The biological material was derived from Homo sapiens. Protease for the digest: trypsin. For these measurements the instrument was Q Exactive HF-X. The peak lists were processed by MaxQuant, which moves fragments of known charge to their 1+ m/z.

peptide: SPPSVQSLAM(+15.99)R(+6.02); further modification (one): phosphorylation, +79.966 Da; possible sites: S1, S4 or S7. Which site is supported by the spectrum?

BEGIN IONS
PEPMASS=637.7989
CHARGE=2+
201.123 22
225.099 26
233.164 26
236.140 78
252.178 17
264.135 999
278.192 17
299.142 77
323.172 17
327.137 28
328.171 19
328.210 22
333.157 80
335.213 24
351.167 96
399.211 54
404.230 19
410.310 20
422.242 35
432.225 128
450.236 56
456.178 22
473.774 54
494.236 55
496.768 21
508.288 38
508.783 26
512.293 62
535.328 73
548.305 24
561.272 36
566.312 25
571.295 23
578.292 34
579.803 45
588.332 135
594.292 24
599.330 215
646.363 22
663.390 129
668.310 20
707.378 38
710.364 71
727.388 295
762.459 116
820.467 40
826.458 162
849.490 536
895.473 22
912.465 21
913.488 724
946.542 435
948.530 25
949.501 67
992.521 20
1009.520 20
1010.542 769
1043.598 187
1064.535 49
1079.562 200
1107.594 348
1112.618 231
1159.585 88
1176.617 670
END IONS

S1 bears the modification, and the peptide is S(+79.97)PPSVQSLAM(+15.99)R(+6.02). y8+ at 913.488, y9+ at 1010.542 and y10+ at 1107.594: consistent with S1, not with S4. The signal assigned to y8+ at 913.488, y9+ at 1010.542 and y10+ at 1107.594 is compatible with S1 and not with S7.

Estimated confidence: 99%
Peaks accounted for:
| m/z | ion |
|---|---|
| 264.14 | b3-H3PO4+ |
| 1010.54 | y9+ |
| 913.49 | y8+ |
| 849.49 | y8-CH4SO+ |
| 946.54 | y9-CH4SO+ |
| 1107.59 | y10+ |
| 727.39 | y6+ |
| 599.33 | y5+ |
| 1043.60 | y10-CH4SO+ |
| 826.46 | y7+ |
| 663.39 | y6-CH4SO+ |
| 762.46 | y7-CH4SO+ |
| 351.17 | b4-H3PO4+ |
| 535.33 | y5-CH4SO+ |
| 710.36 | y6-NH3+ |
| 512.29 | y4+ |
| 450.24 | b5-H3PO4+ |
| 399.21 | y3+ |
| 578.29 | b6-H3PO4+ |
| 335.21 | y3-CH4SO+ |
| 201.12 | int SL |
| 895.47 | y8-H2O+ |
| 496.77 | y9-H2O++ |
| 992.52 | y9-H2O+ |
| 328.17 | y2+ |